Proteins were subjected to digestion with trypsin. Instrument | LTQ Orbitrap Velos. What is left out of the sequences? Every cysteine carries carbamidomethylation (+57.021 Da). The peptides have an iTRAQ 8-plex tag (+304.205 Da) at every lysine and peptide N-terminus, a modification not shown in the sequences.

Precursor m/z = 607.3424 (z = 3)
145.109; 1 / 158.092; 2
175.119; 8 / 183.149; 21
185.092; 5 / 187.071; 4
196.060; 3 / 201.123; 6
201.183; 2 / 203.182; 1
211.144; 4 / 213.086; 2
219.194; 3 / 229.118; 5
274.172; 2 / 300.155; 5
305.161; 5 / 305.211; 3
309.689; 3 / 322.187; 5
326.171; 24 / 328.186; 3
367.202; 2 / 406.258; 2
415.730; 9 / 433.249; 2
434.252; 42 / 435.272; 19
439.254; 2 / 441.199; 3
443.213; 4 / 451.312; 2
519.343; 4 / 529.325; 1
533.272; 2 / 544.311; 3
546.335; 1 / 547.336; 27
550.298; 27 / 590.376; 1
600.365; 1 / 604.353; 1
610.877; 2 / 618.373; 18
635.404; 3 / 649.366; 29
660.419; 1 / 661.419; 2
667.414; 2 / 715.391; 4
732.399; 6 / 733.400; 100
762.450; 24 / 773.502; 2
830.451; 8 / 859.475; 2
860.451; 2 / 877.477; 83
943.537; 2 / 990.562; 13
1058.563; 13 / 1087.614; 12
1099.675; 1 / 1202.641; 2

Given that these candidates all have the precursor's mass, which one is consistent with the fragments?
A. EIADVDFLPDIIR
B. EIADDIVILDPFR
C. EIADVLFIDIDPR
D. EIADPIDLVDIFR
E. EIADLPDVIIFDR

D fits best. Number of matched b and y ions: 8 for A, 9 for B, 8 for C, 18 for D and 13 for E.

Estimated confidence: high, 99%
Peak annotations: b4 733.400, y7 877.477, b1 434.252, y5 649.366, b2 547.336, y4 550.298, int. DPI 326.171, y6 762.450, int. PI-CO 183.149, y3 435.272, b3 618.373, b7 1058.563, y8 990.562, y9 1087.614, y1 175.119, b5 830.451, int. ID-CO 201.123, y2-NH3 305.161, int. ID 229.118, int. DP-CO 185.092, y2 322.187, int. IAD 300.155, int. DLVD 443.213, b4-H2O 715.391, int. AD 187.071, int. PI 211.144, a2 519.343, y9++ 544.311, int. DPID 441.199, int. DLV 328.186, tag ion 305.211, a1 406.258, y4-NH3 533.272, int. PIDL 439.254, y10 1202.641, y7-NH3 860.451, b6 943.537, int. DP 213.086, y1-NH3 158.092, b3-H2O 600.365, b2-H2O 529.325, a3 590.376